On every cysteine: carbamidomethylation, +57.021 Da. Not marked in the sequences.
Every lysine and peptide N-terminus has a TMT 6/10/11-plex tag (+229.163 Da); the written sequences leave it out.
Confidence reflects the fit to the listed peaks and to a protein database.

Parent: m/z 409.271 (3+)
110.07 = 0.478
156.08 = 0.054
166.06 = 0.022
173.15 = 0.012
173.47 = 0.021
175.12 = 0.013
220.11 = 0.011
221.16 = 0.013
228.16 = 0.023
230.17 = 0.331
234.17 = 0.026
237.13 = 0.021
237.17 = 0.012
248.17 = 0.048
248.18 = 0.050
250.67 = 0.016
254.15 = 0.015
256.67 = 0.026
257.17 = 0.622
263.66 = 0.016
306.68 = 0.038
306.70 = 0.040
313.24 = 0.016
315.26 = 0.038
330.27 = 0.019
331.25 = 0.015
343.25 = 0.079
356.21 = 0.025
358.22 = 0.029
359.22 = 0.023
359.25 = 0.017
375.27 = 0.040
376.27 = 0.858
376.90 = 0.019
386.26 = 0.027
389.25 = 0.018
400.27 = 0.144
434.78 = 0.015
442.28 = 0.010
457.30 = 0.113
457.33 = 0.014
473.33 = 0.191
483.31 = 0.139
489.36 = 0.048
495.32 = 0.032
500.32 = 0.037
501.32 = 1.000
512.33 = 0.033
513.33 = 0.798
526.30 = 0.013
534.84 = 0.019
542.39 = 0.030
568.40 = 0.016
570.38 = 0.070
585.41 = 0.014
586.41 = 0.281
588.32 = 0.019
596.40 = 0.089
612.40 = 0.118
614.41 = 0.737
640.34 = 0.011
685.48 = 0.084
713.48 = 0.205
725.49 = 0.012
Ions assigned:
376.27,y1
513.33,y2
257.17,y2(2+)
612.40,y3
306.70,y3(2+)
725.49,y4
442.28,y6(2+)
343.25,b1
400.27,b2
501.32,b3
614.41,b4
713.48,b5
359.25,y1-NH3
495.32,y2-H2O
483.31,b3-H2O
596.40,b4-H2O
315.26,a1
473.33,a3
586.41,a4
685.48,a5
237.13,internal-VH
110.07,imm H
230.17,whole tag
Proposed peptide: LGTLVHK
Conf.: 99%
Modified residues: only the fixed ones
Molecular formula: C51[13C]8H102N12[15N]2O13
Monoisotopic mass: 1224.7960 Da
Share of listed intensity explained: 85%
Backbone bonds with an ion: 6 of 6
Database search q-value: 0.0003
From protein: 60S ribosomal protein L8 (CTHT_0042550, G0SAJ9)
Residues: 189-195
Species: Chaetomium thermophilum

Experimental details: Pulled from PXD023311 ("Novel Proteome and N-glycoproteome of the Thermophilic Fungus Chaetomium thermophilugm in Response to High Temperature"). The sample was taken from Thermochaetoides thermophila. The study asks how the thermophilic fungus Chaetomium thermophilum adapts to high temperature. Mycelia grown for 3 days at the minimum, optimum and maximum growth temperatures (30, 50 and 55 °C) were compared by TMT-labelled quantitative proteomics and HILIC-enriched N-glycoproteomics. The sample: strain: CGMCC 3.17990; material: mycelium; medium: CCM medium; time: 3 days growth; temperature: 30, 50 and 55 °C mixed in one TMT set; fraction: 11. The digest was prepared with trypsin. Fragmentation was carried out by HCD, with Q Exactive Plus as the instrument.